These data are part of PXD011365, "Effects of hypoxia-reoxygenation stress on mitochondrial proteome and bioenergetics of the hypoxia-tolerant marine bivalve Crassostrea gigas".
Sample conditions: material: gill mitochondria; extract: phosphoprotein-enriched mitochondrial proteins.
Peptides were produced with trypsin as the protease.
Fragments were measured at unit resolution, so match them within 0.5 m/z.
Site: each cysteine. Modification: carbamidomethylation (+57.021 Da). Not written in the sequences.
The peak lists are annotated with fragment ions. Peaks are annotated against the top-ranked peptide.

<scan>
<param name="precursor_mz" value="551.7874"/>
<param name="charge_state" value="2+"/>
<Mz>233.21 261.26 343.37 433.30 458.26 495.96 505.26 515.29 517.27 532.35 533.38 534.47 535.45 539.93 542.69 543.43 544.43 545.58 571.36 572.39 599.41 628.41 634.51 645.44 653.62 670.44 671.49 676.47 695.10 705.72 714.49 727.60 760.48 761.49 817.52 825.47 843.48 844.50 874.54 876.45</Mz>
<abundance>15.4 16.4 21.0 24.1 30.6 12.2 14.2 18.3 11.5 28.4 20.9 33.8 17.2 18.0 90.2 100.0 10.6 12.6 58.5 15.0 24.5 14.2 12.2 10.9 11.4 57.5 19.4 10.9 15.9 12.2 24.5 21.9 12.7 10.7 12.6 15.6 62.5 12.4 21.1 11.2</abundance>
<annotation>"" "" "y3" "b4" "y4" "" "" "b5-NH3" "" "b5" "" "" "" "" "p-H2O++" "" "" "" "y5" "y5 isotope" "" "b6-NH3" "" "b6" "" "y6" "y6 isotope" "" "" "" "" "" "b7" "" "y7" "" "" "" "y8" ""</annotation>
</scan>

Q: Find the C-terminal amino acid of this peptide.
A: R, arginine.

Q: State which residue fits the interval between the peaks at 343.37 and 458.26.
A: Subtraction gives 114.89, which matches the residue mass of aspartate (D) (115.03).

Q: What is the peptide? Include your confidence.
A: NNGFVLDPAR (near certain, 99%)

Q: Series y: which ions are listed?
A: y3, y4, y5, y6, y7 and y8.